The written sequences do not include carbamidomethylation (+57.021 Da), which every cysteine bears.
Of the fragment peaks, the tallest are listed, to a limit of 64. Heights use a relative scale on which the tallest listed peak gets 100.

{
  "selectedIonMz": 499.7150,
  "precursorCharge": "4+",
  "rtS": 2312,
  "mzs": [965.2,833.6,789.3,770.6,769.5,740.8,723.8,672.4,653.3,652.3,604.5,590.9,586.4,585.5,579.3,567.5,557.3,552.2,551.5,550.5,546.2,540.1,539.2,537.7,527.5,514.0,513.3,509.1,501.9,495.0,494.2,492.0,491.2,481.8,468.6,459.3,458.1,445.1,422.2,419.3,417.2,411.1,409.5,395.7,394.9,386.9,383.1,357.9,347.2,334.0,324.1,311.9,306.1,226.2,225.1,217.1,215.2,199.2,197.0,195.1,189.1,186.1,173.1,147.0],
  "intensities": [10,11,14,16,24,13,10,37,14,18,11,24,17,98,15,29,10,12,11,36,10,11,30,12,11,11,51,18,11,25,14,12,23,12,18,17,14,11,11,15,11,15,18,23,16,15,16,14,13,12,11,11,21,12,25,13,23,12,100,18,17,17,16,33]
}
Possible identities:
1. ELSEGHYCACHLYNDK (99%)
Theoretical neutral mass: 1994.8251 Da
Intensity explained: 32%
Cleavages seen: 9 of 15
Stretches of unproven order: E1-L2, S3-E4, C8-C10, Y13-D15
Ions assigned: 147.0 is y1; 225.1 is b2-H2O; 459.3 is b4; 513.3 is y12+++; 539.2 is y4; 540.1 is y4 isotope; 585.5 is y14+++; 590.9 is y9++; 604.5 is b10++; 652.3 is y5; 672.4 is y10++; 740.8 is y11++; 769.5 is y12++; 789.3 is y6

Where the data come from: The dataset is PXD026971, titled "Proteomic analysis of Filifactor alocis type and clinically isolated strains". Origin (species): Filifactor alocis. The sample: material: cells; medium: fastidious anaerobe agar; time: 3 days; extract: tryptic digest (PreOmics iST). The sample was digested using trypsin. Instrument used: Orbitrap Fusion. Fragmentation used: HCD. Low-resolution MS/MS; allow 0.5 m/z on fragment masses.